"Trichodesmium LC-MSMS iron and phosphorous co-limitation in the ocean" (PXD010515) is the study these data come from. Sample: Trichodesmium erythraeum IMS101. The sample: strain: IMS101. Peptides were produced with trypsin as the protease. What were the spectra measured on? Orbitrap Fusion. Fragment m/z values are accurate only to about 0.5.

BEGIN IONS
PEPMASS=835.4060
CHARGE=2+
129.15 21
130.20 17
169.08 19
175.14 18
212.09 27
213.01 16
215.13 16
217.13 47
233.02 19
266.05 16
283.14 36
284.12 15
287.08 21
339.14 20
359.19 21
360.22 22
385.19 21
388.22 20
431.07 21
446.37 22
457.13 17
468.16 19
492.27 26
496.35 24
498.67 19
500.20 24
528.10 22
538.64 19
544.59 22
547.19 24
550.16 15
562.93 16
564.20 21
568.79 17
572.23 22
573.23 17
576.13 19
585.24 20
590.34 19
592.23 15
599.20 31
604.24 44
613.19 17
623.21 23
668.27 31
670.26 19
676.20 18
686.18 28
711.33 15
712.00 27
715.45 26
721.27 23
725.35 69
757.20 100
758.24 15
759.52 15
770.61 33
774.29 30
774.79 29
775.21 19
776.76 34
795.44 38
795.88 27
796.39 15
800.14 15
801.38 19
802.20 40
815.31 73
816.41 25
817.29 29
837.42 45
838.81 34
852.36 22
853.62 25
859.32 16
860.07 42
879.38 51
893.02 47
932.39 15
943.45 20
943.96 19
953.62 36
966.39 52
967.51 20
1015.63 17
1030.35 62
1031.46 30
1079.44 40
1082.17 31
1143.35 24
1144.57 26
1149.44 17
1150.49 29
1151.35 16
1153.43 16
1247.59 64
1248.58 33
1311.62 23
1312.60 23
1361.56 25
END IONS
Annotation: y1 (175.14) | a2 (217.13) | b3 (359.19) | y4-18 (492.27) | y10^2 (572.23) | b6-17 (623.21) | y6 (668.27) | y7 (815.31) | y7 isotope (816.41) | b8-18 (837.42) | y8 (943.45) | y9 (1030.35) | y9 isotope (1031.46) | y10 (1143.35) | y12 (1311.62) | y12 isotope (1312.60)
Assignment: MINPALSQFGTTM[Oxidation]SR (99%)
Modified residues: oxidation on M13
Molecular formula: C70H116N20O23S2
Precursor mass error: +0.6 ppm
Share of listed intensity explained: 19%
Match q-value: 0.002
From protein: Aminotransferase (Tery_3688, Q10YC5)
Protein's organism: Trichodesmium erythraeum